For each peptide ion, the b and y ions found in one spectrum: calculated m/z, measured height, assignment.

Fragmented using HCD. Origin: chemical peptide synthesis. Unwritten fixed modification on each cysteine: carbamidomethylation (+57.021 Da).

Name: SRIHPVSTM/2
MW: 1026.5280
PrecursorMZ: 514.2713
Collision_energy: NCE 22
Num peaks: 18
150.0583 10 y1
244.1404 2 b2
251.1060 16 y2
296.1717 4 b5^2
338.1380 18 y3
345.7059 41 b6^2
357.2245 3 b3
389.2219 34 b7^2
437.2065 1 y4
439.7458 37 b8^2
494.2834 100 b4
534.2592 78 y5
591.3362 2 b5
671.3181 2 y6
690.4045 41 b6
777.4366 11 b7
784.4022 2 y7
878.4843 4 b8

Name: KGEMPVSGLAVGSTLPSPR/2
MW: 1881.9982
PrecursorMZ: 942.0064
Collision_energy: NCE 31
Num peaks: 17
175.1190 20 y1
186.1237 10 b2
272.1717 10 y2
315.1663 30 b3
446.2068 90 b4
456.2565 60 y4
457.2587 20 y9^2
642.3279 20 b6
729.3600 20 b7
757.4203 10 y7
814.4418 60 y8
913.5101 40 y9
984.5472 50 y10
1069.5710 10 b11
1154.6528 30 y12
1241.6848 60 y13
1437.8060 100 y15

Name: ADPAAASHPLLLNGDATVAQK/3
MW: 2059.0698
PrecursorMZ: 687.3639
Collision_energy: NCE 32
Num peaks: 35
147.1128 34 y1
187.0713 47 b2
275.1714 24 y2
284.1241 24 b3
346.2085 61 y3
355.1612 19 b4
426.1983 23 b5
445.2769 27 y4
452.2302 3 y9^2
497.2354 6 b6
508.7722 3 y10^2
522.7773 2 b11^2
546.3246 26 y5
579.3193 5 b12^2
617.3617 44 y6
664.8515 8 b14^2
670.3826 31 y13^2
721.3264 5 b8
732.3887 24 y7
738.9121 13 y14^2
782.4281 10 y15^2
789.4101 73 y8
817.9467 21 y16^2
853.4652 77 y17^2
888.9838 53 y18^2
903.4531 100 y9
931.4632 10 b10
937.5101 45 y19^2
1016.5371 55 y10
1044.5472 15 b11
1129.6212 27 y11
1157.6313 6 b12
1242.7052 6 y12
1328.6957 2 b14
1339.7579 50 y13

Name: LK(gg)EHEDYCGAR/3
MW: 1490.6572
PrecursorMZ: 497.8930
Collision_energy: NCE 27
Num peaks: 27
175.1190 7 y1
232.1077 6 y4^2
246.1561 2 y2
303.1775 46 y3
311.6690 11 b4^2
313.6394 5 y5^2
356.2292 5 b2
376.1903 13 b5^2
433.7038 27 b6^2
435.6742 3 y7^2
463.2082 45 y4
485.2718 3 b3
504.2036 16 y8^2
515.2354 9 b7^2
568.7249 47 y9^2
595.2507 5 b8^2
622.3307 13 b4
623.7615 6 b9^2
626.2715 34 y5
659.2800 1 b10^2
689.7939 100 y10^2
741.2985 32 y6
866.4003 6 b6
870.3411 19 y7
1007.4000 4 y8
1029.4636 3 b7
1136.4425 3 y9